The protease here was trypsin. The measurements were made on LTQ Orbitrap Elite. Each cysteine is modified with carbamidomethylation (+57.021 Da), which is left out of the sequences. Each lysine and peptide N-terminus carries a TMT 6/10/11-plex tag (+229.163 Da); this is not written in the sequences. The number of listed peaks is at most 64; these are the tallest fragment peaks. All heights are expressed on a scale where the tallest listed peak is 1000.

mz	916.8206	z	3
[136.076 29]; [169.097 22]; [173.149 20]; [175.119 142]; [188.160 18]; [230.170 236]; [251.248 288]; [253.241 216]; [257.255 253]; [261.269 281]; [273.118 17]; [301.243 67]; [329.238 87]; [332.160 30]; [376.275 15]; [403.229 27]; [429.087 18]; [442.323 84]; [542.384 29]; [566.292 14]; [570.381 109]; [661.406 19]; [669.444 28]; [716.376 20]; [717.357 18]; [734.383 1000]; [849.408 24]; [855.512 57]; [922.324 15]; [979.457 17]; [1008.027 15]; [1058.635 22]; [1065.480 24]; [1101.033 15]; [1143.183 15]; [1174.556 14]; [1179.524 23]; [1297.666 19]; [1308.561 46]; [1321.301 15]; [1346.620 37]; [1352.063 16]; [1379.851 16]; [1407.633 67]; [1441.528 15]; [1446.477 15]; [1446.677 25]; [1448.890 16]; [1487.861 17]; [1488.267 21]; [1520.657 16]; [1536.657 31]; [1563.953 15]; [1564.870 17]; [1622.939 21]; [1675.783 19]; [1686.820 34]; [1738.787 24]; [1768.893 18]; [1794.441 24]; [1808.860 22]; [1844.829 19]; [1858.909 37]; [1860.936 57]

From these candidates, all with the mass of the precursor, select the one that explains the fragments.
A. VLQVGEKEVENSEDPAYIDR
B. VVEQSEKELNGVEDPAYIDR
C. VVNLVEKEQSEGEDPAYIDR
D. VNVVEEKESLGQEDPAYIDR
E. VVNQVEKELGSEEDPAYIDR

VLQVGEKEVENSEDPAYIDR, option A. Matched b and y ions per candidate: 15 for A, 7 for B, 7 for C, 7 for D and 7 for E.

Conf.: 99%
Explained peaks: 136.076 = Imm-Y | 169.097 = internal-PA | 175.119 = y1 | 230.170 = tag ion | 273.118 = y2-NH3 | 301.243 = a1 | 329.238 = b1 | 332.160 = internal-PAY | 403.229 = y3 | 442.323 = b2 | 542.384 = a3 | 566.292 = y4 | 570.381 = b3 | 669.444 = b4 | 716.376 = y6-H2O | 717.357 = y6-NH3 | 734.383 = y6 | 849.408 = y7 | 855.512 = b6 | 1008.027 = b14(2+) | 1065.480 = y9 | 1179.524 = y10 | 1308.561 = y11 | 1407.633 = y12